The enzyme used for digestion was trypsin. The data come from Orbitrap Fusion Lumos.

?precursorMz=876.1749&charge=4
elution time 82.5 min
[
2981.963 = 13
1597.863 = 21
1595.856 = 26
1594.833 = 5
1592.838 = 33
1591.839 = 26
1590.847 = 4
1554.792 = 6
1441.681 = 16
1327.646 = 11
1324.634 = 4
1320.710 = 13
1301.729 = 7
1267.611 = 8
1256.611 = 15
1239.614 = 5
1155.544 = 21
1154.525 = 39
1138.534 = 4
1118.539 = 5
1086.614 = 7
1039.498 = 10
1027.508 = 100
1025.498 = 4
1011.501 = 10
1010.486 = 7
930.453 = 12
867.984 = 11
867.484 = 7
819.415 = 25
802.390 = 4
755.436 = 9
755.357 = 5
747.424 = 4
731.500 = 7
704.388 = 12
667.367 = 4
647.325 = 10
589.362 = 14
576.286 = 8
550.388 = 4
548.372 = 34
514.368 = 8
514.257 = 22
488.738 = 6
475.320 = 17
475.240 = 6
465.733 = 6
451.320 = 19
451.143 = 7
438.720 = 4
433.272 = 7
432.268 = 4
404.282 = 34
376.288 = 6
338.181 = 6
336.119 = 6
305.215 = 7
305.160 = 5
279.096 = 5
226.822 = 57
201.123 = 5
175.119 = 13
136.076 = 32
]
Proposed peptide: [+304.2071]-VANDDGYDLGQGAGFYLNATQPPWATHYR - 99%
Chemical formula: C152[13C]7H226N40[15N]2O48; Intensity explained: 55%; Backbone bonds with an ion: 20 of 28; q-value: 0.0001; Neutral mass: 3500.670 Da
Matched peaks:
1027.51: y8
1154.53: b8
404.28: b1
136.08: imm(Y)
819.42: b5
514.26: y8(2+)
475.32: b2
1441.68: y12
1256.61: y10
589.36: b3
175.12: y1
704.39: b4
930.45: y7
1327.65: y11
647.33: y5
1039.50: b7
1011.50: a7
1267.61: b9
576.29: y4
1010.49: y8-NH3
451.14: int DDGY
305.22: whole tag
376.29: a1
475.24: y3
465.73: y7(2+)
338.18: y2
336.12: int DGY
279.10: int YD
1324.63: b10
802.39: b5-NH3
1138.53: y9-NH3
1025.50: y18(2+)
Further peaks fit a co-eluting peptide: [+304.2071]-QSFGGLSEEILLR, charge 2, m/z 876.99; its peaks: y4 514.37, y10 1086.61, b9 1239.61, y12 1320.71